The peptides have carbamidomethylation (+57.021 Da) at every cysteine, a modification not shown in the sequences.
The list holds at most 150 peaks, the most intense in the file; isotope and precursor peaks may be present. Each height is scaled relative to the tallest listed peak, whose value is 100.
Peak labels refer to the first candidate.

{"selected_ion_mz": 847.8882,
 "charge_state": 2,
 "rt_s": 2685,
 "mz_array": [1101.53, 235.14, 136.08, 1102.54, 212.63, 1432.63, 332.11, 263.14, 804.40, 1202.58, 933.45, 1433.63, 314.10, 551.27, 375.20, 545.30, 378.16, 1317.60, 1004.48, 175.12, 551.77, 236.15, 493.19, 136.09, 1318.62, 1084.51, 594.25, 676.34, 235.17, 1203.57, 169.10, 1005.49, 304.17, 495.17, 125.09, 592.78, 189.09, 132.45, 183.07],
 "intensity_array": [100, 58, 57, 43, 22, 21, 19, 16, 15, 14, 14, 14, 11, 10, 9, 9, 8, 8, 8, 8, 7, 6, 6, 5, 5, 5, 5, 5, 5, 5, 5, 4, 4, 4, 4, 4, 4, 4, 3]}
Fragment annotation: 175.12 -> y1 +R | 304.17 -> y2 +E | 375.20 -> y3 +A | 545.30 -> y4 +K[Acetyl] | 676.34 -> y5 +M | 804.40 -> y6 +Q | 933.45 -> y7 +E | 1004.48 -> y8 +A | 1101.53 -> y9 +P | 551.27 -> y9++ | 1202.58 -> y10 +T | 1317.60 -> y11 +D | 1432.63 -> y12 +D | 263.14 -> b2 +YV | 378.16 -> b3 +D | 493.19 -> b4 +D | 594.25 -> b5 +T | 1084.51 -> y9-NH3 | 592.78 -> y10-H2O++ | 235.14 -> a2 | 169.10 -> int. PA | 314.10 -> int. DDT-H2O | 332.11 -> int. DDT | 136.08 -> imm Y | 236.15 -> a2 isotope | 551.77 -> y9++ isotope | 1005.49 -> y8 isotope | 1102.54 -> y9 isotope | 1203.57 -> y10 isotope | 1318.62 -> y11 isotope | 1433.63 -> y12 isotope
Proposed sequence: YVDDTPAEQMK[Acetyl]AER - 99%
Modifications: acetylation on K11
Elemental formula: C71H111N19O27S
Monoisotopic mass: 1693.7618 Da
Cleavages seen: 12 of 13
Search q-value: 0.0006
Taxon: Homo sapiens
Specificity: one end was not made by the enzyme
Residues the ladder does not order: Y1-V2

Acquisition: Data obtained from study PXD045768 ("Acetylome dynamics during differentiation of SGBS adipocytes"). Source species: Homo sapiens. The sample: strain: SGBS; material: differentiating adipocytes (cells); treatment: adipogenic differentiation; extract: acetyl-lysine immunoaffinity enriched peptides. enzyme=trypsin. Acquisition instrument: Q Exactive HF.